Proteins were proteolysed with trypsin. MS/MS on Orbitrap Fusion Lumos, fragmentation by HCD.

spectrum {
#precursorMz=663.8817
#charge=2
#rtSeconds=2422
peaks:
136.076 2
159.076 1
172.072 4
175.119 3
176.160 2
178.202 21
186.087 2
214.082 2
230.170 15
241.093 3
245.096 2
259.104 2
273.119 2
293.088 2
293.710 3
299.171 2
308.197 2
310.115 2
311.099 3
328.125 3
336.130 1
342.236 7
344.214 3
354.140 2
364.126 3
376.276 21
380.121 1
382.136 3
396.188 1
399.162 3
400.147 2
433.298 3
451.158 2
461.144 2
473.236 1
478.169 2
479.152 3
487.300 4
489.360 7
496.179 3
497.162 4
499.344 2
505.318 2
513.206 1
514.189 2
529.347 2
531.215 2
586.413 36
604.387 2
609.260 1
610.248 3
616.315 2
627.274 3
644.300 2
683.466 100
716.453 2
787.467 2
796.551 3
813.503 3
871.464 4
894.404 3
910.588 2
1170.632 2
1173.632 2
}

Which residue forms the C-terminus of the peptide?
Lysine (K).

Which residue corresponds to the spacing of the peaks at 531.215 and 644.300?
The residue matching the gap of 113.085 is leucine or isoleucine (L/I), residue mass 113.084.

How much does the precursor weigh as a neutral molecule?
1325.749 Da, calculated as (m/z − 1.00728) × 2.

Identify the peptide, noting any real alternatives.
1. NGSSANIPPLK(+229.16) 0.99

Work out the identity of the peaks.
SA internal at 159.076, b2 at 172.072, AN internal at 186.087, intact tag at 230.170, b3-18 at 241.093, b3 at 259.104, SAN internal at 273.119, ANI internal at 299.171, IPP internal at 308.197, b4-18 at 328.125, y1 at 376.276, b5-18 at 399.162, b5-17 at 400.147, y2 at 489.360, b6-18 at 513.206, b6-17 at 514.189, b6 at 531.215, y3 at 586.413, b7-17 at 627.274, b7 at 644.300, y4 at 683.466, y5 at 796.551, y6 at 910.588

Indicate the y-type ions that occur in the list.
y1, y2, y3, y4, y5 and y6.

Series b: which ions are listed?
b2, b3, b6 and b7.

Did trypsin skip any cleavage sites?
Missed sites: 0.

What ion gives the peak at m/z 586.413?
m/z 586.413, ion y3, the last 3 residues (PLK), charge 1+.